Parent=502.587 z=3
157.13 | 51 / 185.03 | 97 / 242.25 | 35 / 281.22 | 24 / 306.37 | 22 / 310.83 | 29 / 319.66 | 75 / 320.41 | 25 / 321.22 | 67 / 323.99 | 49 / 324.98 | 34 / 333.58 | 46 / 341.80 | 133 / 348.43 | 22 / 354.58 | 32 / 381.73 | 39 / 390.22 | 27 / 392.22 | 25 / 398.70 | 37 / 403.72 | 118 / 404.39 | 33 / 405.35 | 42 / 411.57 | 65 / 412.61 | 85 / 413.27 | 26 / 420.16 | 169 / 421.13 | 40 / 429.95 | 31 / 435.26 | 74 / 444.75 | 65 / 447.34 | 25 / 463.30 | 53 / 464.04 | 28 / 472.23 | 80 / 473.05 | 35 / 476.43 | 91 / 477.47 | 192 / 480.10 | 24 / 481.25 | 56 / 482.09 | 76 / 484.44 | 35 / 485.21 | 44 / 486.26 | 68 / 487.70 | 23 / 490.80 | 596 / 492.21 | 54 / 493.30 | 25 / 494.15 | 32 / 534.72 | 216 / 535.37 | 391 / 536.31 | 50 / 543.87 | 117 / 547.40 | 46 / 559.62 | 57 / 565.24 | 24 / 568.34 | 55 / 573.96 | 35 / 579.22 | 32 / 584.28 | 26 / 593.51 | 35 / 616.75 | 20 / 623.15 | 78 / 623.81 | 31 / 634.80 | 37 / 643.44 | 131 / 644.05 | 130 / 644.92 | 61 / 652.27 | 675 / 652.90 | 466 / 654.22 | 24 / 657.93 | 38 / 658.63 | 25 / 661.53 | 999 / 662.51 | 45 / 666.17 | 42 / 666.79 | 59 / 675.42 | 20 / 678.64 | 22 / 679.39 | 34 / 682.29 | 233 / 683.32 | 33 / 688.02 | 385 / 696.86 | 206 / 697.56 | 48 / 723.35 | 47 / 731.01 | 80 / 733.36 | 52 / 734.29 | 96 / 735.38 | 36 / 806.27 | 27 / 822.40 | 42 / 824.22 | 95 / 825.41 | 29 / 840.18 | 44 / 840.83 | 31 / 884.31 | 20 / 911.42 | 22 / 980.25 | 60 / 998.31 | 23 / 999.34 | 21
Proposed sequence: LAWHSAGTFDVSSK [0.99]
Mods: none
Chemical formula: C68H100N18O21
Theoretical neutral mass: 1504.7310 Da
Bonds covered: 8 of 13
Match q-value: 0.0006
Residues whose order the peaks leave open: W3-S5, V11-K14
Peak identities:
mz,ion
420.16,y4
535.37,y5
682.29,y6
341.80,y6^2+
911.42,y9
661.53,y12^2+
696.86,y13^2+
185.03,b2
666.17,b6
723.35,b7
824.22,b8
412.61,b8^2+
543.87,b10^2+
490.80,y10-18^2+
652.27,y12-18^2+
403.72,b8-18^2+
534.72,b10-18^2+
421.13,y4 M+1
536.31,y5 M+1
683.32,y6 M+1
825.41,b8 M+1

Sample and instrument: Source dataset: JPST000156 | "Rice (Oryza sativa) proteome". The sample was taken from Oryza sativa. Recorded for this sample: material: undifferentiated cultured cells; extract: tryptic digest; fraction: IEF fraction 4. Proteolysis: trypsin. The measurements were made on LTQ Orbitrap. The fragment scans are low resolution (about ±0.5 m/z).